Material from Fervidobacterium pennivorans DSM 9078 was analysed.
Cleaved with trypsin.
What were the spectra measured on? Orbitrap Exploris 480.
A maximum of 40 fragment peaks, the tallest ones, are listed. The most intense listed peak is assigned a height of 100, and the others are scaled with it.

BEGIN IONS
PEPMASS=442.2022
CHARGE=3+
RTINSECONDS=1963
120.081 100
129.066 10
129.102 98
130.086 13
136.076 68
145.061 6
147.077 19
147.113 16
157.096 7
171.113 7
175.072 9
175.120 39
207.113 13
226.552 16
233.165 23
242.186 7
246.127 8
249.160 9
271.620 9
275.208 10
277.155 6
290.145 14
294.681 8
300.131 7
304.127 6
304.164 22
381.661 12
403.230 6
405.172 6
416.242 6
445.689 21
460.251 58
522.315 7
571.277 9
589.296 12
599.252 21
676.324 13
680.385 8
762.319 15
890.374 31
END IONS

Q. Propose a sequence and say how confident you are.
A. SSFIGAYGHDDR
Probability: 99%
Close rivals: -

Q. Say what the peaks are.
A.
imm F 120.081
imm Y 136.076
y1 175.120
y8 890.374
y5 599.252
y8^2 445.689
a2 147.077
y6 762.319
y2 290.145
y6^2 381.661
int. GA 129.066
b2 175.072
y4^2 271.620
y5^2 300.131
int. IG 171.113
b3-18 304.127
y3 405.172

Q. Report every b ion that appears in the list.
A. b2.

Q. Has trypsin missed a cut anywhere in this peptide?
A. None were missed.

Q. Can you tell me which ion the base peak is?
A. m/z 120.081 is assigned as imm F, that is, the immonium ion of phenylalanine.